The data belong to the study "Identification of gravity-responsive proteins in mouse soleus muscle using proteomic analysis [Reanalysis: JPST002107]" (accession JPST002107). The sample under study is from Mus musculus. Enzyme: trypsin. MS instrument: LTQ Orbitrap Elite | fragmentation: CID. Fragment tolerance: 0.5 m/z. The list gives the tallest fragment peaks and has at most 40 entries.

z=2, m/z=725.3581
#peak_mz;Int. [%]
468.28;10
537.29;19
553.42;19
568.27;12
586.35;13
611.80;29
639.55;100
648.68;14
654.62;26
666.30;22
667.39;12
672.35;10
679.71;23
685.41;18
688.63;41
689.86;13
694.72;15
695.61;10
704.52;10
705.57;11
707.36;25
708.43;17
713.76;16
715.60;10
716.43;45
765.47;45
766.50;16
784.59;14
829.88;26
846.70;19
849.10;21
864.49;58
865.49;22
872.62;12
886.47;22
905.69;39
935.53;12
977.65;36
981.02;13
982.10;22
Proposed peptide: [Carbamidomethyl]-DGDKLVVEC[Carbamidomethyl]VMK
How sure: possible, 50%
Alternative assignments: D[Carbamidomethyl]GDKLVVEC[Carbamidomethyl]VMK (unlikely, 15%); DGD[Carbamidomethyl]KLVVEC[Carbamidomethyl]VMK (unlikely, 5%); something else (unlikely, 30%)
Localization is not certain.
Neutral mass: 1448.702 Da
Assigned peaks (top candidate): [(537.29, "y4"), (553.42, "y9²⁺"), (568.27, "b5-H2O"), (586.35, "b5"), (639.55, "y11²⁺"), (666.30, "y5"), (685.41, "b6"), (716.43, "prec-H2O²⁺"), (765.47, "y6"), (784.59, "b7"), (864.49, "y7"), (865.49, "y7 isotope"), (977.65, "y8")]